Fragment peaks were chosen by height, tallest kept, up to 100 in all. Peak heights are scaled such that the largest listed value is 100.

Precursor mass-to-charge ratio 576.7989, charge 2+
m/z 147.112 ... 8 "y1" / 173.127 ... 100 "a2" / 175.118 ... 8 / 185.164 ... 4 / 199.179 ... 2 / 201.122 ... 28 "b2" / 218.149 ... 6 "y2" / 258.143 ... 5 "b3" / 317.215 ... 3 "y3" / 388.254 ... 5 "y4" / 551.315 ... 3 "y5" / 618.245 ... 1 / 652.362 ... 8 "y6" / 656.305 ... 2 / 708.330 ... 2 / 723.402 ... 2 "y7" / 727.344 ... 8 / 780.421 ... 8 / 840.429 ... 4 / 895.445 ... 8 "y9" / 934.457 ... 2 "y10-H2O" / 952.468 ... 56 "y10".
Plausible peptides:
1. SLGGDATYAVAK (confidence 0.98)
Elemental formula: C50H81N13O18; Theoretical neutral mass: 1151.5823 Da; Precursor mass error: +0.9 ppm; Bonds covered: 9 of 11; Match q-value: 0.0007

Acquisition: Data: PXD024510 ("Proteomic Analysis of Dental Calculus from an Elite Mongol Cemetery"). Dental calculus demineralised and proteins extracted by SP3 modified for calculus, trypsin digestion; nanoLC on C18 HSS T3 column, Q Exactive or Q Exactive HF, data-dependent top-12 HCD. Conditions of this sample: organism: Homo sapiens; material: dental calculus (archaeological); extract: SP3 protein extraction, trypsin digest. Cleaved with trypsin.